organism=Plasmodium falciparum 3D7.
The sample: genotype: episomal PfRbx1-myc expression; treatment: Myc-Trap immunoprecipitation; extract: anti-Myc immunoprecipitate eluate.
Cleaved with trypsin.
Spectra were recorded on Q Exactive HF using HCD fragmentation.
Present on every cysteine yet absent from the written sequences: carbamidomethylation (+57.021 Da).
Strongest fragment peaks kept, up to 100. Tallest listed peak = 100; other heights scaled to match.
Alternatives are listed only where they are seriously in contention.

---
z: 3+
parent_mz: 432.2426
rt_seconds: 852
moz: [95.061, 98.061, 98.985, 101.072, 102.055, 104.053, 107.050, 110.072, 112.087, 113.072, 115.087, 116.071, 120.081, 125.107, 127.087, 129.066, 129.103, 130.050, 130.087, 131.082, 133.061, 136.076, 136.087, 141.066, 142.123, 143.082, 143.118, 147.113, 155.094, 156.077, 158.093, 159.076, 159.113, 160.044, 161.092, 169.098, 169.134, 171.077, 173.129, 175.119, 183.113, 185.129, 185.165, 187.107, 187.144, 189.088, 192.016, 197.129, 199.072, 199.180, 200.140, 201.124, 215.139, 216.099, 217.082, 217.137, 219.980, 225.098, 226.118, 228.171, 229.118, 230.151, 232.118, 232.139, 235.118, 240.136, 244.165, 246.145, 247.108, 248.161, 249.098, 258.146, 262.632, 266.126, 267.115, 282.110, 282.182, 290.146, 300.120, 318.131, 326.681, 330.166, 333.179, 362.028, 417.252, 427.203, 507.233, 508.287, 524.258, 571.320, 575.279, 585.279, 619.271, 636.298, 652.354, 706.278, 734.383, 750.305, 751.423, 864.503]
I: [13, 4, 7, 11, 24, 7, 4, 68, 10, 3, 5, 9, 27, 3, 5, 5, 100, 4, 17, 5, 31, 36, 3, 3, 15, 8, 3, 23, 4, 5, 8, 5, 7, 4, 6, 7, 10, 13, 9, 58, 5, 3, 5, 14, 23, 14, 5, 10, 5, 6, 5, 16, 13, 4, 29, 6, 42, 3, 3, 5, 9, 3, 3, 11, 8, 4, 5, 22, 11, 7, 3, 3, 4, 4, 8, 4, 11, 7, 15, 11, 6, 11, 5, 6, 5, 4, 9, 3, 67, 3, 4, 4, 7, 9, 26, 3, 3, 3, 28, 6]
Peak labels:
mz,ion
110.072,Imm-H
524.258,y4
175.119,y1
751.423,y6
652.354,y5
102.055,Imm-E
187.144,a2
300.120,internal TSE-18
215.139,b2
330.166,internal SEI
318.131,internal TSE
197.129,b2-18
112.087,Imm-R-17
507.233,y4-17
158.093,y1-17
290.146,y2
864.503,y7
326.681,y5^2+
262.632,y4^2+
427.203,y3
Rank 1: ITSEIVKPHDR
ID confidence: very strong
Molecular formula: C56H95N17O18 | Calculated monoisotopic mass: 1293.7041 Da | Backbone bonds with an ion: 8 of 10 | Organism: Plasmodium falciparum | Neutral mass: 1293.706 Da | Residues the ladder does not order: I1-T2, S3-E4